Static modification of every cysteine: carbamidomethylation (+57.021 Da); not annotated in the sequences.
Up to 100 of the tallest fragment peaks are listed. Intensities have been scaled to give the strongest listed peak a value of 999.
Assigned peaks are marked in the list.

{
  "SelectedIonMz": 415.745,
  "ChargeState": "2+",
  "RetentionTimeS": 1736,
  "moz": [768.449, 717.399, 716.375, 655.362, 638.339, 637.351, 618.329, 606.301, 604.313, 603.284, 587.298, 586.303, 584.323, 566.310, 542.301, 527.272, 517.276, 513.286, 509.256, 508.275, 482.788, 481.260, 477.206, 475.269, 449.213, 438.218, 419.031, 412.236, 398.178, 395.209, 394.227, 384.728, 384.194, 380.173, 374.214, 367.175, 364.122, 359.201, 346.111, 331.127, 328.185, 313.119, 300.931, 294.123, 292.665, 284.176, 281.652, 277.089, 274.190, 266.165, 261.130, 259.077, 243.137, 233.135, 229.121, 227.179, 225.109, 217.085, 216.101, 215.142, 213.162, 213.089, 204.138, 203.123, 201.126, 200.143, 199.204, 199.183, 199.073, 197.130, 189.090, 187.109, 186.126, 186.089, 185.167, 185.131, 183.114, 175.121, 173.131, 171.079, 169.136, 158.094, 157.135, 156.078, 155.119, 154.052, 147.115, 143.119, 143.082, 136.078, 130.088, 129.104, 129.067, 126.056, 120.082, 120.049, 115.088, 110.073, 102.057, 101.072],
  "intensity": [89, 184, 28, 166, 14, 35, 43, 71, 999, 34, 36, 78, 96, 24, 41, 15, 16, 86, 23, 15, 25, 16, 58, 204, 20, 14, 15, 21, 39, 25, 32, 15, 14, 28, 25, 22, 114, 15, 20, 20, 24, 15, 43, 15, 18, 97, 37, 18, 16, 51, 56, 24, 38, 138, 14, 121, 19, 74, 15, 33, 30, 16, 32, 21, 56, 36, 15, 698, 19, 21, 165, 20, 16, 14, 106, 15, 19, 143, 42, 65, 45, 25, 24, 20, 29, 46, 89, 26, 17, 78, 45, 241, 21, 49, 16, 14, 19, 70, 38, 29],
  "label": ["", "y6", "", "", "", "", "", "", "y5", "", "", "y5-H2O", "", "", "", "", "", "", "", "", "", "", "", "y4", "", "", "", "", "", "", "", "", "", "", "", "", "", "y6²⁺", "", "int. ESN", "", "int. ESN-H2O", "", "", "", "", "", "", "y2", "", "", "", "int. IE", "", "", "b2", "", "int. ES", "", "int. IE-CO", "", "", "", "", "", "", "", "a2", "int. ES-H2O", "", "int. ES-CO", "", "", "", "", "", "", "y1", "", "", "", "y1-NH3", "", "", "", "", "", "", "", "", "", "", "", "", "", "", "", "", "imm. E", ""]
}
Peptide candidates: {"LIESNVR": "95%"}
Elemental formula: C35H63N11O12; Monoisotopic mass: 829.4658 Da; Intensity explained: 47%; Cleavages seen: 5 of 6; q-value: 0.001; From protein: AIPR family protein (MX635_10180, A0AAW8RAR8); Position in protein: 243-249; Observed mass: 829.475 Da

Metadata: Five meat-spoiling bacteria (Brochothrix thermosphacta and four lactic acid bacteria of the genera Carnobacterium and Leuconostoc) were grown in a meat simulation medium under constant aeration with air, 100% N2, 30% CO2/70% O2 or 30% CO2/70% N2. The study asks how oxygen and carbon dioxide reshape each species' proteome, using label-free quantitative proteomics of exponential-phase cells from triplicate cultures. Sample details: material: bacterial cells; medium: meat simulation medium; time: exponential growth phase. The proteins were cleaved with trypsin. Spectra were acquired by HCD fragmentation; the instrument was Q Exactive HF-X.